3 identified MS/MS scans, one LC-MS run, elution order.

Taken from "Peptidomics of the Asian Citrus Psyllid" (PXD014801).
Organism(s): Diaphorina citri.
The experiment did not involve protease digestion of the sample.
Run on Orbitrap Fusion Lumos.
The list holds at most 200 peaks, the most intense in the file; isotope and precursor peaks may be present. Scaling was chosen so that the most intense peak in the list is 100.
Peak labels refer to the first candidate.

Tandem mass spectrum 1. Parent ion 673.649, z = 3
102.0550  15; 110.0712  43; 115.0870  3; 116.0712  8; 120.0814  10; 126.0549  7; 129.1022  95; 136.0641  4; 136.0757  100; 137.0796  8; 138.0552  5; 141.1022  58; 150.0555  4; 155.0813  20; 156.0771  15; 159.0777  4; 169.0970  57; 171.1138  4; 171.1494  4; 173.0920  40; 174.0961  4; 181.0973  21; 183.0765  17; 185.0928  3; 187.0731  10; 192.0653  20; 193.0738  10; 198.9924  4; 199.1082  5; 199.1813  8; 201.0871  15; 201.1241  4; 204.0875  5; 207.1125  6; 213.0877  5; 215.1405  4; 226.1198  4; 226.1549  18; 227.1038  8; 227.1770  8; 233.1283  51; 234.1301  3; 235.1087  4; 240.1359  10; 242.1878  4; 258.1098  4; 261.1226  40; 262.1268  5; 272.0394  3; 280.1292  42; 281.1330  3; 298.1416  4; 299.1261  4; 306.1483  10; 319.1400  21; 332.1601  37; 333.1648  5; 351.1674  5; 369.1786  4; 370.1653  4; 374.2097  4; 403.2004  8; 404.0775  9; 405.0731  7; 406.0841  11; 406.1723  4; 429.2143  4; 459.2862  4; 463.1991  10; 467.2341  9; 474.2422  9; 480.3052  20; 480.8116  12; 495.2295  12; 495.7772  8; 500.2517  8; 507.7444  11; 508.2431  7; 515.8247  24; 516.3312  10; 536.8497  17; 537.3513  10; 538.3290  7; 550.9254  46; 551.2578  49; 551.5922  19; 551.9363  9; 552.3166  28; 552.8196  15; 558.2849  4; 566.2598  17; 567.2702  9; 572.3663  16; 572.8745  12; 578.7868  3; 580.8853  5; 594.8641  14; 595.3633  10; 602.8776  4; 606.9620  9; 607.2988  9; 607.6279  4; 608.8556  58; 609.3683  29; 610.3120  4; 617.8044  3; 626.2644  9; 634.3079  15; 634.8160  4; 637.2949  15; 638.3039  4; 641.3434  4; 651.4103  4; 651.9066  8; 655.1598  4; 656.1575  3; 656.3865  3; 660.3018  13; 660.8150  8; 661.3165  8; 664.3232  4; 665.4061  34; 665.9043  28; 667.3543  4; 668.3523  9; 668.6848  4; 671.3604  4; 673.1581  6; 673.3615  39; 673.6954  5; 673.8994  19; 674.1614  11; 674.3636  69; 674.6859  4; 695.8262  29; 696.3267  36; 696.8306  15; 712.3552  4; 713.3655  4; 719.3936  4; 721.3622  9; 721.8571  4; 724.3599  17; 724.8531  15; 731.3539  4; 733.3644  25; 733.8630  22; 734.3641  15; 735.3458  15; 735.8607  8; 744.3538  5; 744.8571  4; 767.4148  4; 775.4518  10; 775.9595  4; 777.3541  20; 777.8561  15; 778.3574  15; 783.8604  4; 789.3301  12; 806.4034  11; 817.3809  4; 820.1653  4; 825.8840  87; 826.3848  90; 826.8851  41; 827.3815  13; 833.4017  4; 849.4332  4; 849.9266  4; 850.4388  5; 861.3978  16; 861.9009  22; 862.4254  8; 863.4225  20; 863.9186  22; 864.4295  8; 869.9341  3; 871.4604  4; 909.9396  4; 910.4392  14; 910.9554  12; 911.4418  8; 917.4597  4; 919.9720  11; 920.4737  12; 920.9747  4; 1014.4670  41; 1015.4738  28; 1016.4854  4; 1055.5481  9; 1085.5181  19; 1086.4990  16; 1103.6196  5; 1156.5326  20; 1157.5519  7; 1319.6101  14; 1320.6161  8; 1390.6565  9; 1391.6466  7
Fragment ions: 319.1400 (y2) | 406.1723 (y3) | 463.1991 (y4) | 626.2644 (y5) | 789.3301 (y6) | 1014.4670 (y8) | 507.7444 (y8++) | 1085.5181 (y9) | 1156.5326 (y10) | 578.7868 (y10++) | 1319.6101 (y11) | 660.3018 (y11++) | 1390.6565 (y12) | 695.8262 (y12++) | 777.3541 (y13++) | 825.8840 (y14++) | 861.3978 (y15++) | 909.9396 (y16++) | 201.0871 (b2) | 298.1416 (b3) | 369.1786 (b4) | 817.3809 (y14-NH3++) | 183.0765 (b2-H2O) | 280.1292 (b3-H2O) | 351.1674 (b4-H2O) | 910.4392 (b17-H2O++) | 102.0550 (a1) | 173.0920 (a2) | 240.1359 (internal-APA) | 332.1601 (internal-APY) | 403.2004 (internal-APYA) | 429.2143 (internal-PAPY) | 500.2517 (internal-PAPYA) | 566.2598 (internal-PYAYA) | 637.2949 (internal-PYAYAA) | 110.0712 (Imm-H) | 136.0757 (Imm-Y) | 137.0796 (Imm-Y isotope) | 174.0961 (a2 isotope) | 281.1330 (b3-H2O isotope) | 333.1648 (internal-APY isotope) | 508.2431 (y8++ isotope) | 638.3039 (internal-PYAYAA isotope) | 696.3267 (y12++ isotope) | 696.8306 (y12++ 2nd isotope) | 777.8561 (y13++ isotope) | 778.3574 (y13++ 2nd isotope) | 826.3848 (y14++ isotope) | 826.8851 (y14++ 2nd isotope) | 827.3815 (y14++ 3rd isotope) | 861.9009 (y15++ isotope) | 1015.4738 (y8 isotope) | 1016.4854 (y8 2nd isotope) | 1320.6161 (y11 isotope)
Putative peptide: EAPAPYAYAAPKYYGSHY (99%)
Cleavages seen: 14 of 17 | Organism: Diaphorina citri

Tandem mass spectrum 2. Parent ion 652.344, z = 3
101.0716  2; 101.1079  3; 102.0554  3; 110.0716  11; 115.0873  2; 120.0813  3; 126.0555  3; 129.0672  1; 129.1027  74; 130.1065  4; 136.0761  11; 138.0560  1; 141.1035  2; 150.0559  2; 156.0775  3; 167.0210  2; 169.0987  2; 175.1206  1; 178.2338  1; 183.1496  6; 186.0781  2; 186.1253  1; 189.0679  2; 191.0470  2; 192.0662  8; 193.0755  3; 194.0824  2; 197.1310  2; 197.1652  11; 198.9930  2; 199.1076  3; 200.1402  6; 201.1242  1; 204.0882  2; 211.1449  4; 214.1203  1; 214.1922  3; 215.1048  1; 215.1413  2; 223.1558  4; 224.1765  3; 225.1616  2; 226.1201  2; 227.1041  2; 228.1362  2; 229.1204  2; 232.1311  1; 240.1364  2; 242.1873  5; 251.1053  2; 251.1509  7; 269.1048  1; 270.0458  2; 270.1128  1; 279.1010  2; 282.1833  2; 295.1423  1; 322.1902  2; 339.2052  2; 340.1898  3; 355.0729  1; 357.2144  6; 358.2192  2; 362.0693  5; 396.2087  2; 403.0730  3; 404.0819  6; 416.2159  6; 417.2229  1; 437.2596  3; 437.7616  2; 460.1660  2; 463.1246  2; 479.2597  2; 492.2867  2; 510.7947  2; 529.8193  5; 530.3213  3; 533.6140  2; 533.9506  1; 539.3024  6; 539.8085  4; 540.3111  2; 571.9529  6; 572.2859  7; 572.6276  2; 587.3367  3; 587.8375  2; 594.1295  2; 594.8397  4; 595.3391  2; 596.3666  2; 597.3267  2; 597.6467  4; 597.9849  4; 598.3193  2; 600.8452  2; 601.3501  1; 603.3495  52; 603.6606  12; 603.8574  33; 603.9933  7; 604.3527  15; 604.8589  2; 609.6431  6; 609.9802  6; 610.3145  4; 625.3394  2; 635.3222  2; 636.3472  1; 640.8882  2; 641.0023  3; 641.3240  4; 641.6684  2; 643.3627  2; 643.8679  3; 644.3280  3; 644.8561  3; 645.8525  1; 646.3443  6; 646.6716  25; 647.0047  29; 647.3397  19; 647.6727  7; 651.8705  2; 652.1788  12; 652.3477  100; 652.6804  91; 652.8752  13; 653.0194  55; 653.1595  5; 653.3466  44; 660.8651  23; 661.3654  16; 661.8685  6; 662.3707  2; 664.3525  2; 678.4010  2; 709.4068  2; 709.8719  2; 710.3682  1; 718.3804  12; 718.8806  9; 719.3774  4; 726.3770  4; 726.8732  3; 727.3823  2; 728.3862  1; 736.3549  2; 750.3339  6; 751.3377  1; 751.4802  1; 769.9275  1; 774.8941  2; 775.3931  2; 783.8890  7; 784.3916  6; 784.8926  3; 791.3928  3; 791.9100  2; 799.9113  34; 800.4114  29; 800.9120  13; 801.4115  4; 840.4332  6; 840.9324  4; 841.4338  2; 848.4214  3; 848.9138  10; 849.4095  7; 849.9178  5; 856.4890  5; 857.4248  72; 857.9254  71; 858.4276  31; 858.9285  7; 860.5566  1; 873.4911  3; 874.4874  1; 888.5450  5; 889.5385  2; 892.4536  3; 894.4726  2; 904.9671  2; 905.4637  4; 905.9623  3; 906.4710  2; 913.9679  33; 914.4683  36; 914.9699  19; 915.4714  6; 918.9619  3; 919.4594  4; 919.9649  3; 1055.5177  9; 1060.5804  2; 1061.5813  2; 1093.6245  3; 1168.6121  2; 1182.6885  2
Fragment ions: 322.1902 (y2) | 437.2596 (y7++) | 510.7947 (y8++) | 539.3024 (y9++) | 603.3495 (y10++) | 660.8651 (y11++) | 718.3804 (y12++) | 799.9113 (y13++) | 533.6140 (y13+++) | 857.4248 (y14++) | 571.9529 (y14+++) | 913.9679 (y15++) | 609.6431 (y15+++) | 242.1873 (b2) | 357.2144 (b3) | 750.3339 (b6) | 856.4890 (y7-NH3) | 1060.5804 (y9-NH3) | 594.8397 (y10-NH3++) | 709.8719 (y12-NH3++) | 791.3928 (y13-NH3++) | 848.4214 (y14-H2O++) | 848.9138 (y14-NH3++) | 904.9671 (y15-H2O++) | 224.1765 (b2-H2O) | 225.1616 (b2-NH3) | 339.2052 (b3-H2O) | 340.1898 (b3-NH3) | 101.1079 (a1) | 214.1922 (a2) | 646.3443 (prec-H2O+++) | 646.6716 (prec-NH3+++) | 652.3477 (prec+++) | 183.1496 (internal-PL-CO) | 186.1253 (internal-KG) | 201.1242 (internal-ID-CO) | 211.1449 (internal-PL) | 229.1204 (internal-ID) | 251.1053 (internal-DY-CO) | 279.1010 (internal-DY) | 101.0716 (Imm-Q) | 120.0813 (Imm-F) | 136.0761 (Imm-Y) | 358.2192 (b3 isotope) | 437.7616 (y7++ isotope) | 533.9506 (y13+++ isotope) | 539.8085 (y9++ isotope) | 540.3111 (y9++ 2nd isotope) | 572.2859 (y14+++ isotope) | 595.3391 (y10-NH3++ isotope) | 609.9802 (y15+++ isotope) | 610.3145 (y15+++ 2nd isotope) | 647.0047 (prec-NH3+++ isotope) | 647.3397 (prec-NH3+++ 2nd isotope) | 647.6727 (prec-NH3+++ 3rd isotope) | 652.6804 (prec+++ isotope) | 653.0194 (prec+++ 2nd isotope) | 661.3654 (y11++ isotope) | 661.8685 (y11++ 2nd isotope) | 662.3707 (y11++ 3rd isotope) | 710.3682 (y12-NH3++ isotope) | 718.8806 (y12++ isotope) | 719.3774 (y12++ 2nd isotope) | 751.3377 (b6 isotope) | 800.4114 (y13++ isotope) | 800.9120 (y13++ 2nd isotope) | 801.4115 (y13++ 3rd isotope) | 849.4095 (y14-NH3++ isotope) | 849.9178 (y14-NH3++ 2nd isotope) | 857.9254 (y14++ isotope) | 858.4276 (y14++ 2nd isotope) | 858.9285 (y14++ 3rd isotope) | 905.4637 (y15-H2O++ isotope) | 905.9623 (y15-H2O++ 2nd isotope) | 906.4710 (y15-H2O++ 3rd isotope) | 914.4683 (y15++ isotope) | 914.9699 (y15++ 2nd isotope) | 915.4714 (y15++ 3rd isotope) | 1061.5813 (y9-NH3 isotope)
Putative peptide: KIDYDDKGFPLGQRRF (99%)
Cleavages seen: 10 of 15 | Organism: Diaphorina citri

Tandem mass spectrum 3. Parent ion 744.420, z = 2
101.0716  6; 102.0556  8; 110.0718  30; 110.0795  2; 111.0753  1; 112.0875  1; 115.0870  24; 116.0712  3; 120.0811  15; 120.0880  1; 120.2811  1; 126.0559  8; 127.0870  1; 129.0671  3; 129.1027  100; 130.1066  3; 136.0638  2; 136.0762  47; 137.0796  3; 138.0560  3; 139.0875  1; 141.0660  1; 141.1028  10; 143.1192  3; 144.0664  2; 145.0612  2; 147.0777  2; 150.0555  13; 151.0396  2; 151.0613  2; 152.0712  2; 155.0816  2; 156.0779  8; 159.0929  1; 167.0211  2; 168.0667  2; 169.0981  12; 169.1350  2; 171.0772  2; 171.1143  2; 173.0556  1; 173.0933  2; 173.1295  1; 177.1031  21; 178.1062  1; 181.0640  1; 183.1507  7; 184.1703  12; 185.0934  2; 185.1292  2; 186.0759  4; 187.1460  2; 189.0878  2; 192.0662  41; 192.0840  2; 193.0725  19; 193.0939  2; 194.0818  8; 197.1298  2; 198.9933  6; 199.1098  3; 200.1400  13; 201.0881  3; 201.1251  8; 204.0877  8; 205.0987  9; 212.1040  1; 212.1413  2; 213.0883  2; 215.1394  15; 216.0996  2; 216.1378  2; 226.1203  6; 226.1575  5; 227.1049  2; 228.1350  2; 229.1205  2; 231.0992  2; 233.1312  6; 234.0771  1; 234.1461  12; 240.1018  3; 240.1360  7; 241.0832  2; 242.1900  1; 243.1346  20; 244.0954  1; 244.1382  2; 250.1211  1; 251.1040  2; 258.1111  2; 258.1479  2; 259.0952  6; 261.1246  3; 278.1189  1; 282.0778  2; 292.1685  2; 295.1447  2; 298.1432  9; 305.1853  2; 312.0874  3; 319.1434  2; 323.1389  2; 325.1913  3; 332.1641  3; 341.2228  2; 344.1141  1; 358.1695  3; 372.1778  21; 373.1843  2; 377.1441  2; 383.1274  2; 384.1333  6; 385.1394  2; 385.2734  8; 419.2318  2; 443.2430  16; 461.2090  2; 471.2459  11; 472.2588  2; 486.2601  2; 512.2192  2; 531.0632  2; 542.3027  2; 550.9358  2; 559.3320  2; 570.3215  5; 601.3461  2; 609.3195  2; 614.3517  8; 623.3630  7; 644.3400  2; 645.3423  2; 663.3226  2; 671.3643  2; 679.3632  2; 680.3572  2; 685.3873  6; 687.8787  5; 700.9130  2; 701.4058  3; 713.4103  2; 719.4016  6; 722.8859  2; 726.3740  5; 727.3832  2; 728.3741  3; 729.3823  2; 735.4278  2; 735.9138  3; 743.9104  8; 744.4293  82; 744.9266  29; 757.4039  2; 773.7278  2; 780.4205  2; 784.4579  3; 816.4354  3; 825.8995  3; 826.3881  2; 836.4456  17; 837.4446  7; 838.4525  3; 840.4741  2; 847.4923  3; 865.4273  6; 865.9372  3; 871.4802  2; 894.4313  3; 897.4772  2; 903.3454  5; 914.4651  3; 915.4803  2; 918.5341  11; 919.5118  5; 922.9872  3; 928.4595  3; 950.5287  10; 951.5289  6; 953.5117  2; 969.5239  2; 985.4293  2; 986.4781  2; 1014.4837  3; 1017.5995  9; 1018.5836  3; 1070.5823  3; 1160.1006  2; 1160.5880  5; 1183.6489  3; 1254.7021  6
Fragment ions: 234.1461 (y2) | 305.1853 (y3) | 719.4016 (y7) | 847.4923 (y8) | 918.5341 (y9) | 1017.5995 (y10) | 623.3630 (y12++) | 687.8787 (y13++) | 243.1346 (b2) | 372.1778 (b3) | 471.2459 (b4) | 570.3215 (b5) | 840.4741 (b8) | 969.5239 (b9) | 1070.5823 (b10) | 1183.6489 (b11) | 1254.7021 (b12) | 216.1378 (y2-H2O) | 614.3517 (y12-H2O++) | 679.3632 (y13-NH3++) | 215.1394 (a2) | 735.4278 (prec-H2O++) | 735.9138 (prec-NH3++) | 102.0556 (Imm-E) | 244.1382 (b2 isotope) | 373.1843 (b3 isotope)
Putative peptide: IEEVVAKAETLAKS (99%)
Cleavages seen: 12 of 13 | Organism: Diaphorina citri